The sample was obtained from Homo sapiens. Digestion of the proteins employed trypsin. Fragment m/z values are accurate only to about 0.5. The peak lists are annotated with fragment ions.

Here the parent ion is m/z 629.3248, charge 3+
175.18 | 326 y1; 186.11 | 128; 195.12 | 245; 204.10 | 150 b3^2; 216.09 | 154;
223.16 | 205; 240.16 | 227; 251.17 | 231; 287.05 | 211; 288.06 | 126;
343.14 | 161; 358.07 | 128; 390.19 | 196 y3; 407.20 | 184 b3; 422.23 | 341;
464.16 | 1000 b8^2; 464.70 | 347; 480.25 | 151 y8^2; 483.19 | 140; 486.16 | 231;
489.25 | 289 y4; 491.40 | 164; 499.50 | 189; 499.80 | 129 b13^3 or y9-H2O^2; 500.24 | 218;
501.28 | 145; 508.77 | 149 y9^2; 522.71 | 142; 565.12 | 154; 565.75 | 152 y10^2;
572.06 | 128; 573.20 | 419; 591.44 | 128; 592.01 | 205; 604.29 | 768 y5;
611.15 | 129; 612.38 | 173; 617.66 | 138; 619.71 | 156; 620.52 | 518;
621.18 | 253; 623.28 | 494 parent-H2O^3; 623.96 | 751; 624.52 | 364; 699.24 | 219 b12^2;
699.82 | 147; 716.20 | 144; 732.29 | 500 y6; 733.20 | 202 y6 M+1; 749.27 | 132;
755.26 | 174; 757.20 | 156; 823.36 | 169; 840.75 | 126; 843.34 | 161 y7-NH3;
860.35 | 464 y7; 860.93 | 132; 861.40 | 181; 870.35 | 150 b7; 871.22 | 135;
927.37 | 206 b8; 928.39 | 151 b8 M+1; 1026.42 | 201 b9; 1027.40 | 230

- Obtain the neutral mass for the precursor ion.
  1884.953 Da, obtained as 3 × (m/z − 1.00728).

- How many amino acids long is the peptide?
  16 residues long.

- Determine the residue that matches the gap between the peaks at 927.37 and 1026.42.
  Spacing 99.05 -> valine (V), residue mass 99.07.

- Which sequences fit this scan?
  RLHYGENGVQKDVSQR
ID confidence: very strong

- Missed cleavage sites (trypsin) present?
  Yes, 2; the enzyme did not cut after R1 and K11.

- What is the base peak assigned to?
  For m/z 464.16, the assignment is b8^2: the first 8 residues (RLHYGENG), charge 2+.

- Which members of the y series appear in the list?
  y1, y3, y4, y5, y6, y7, y8, y9 and y10.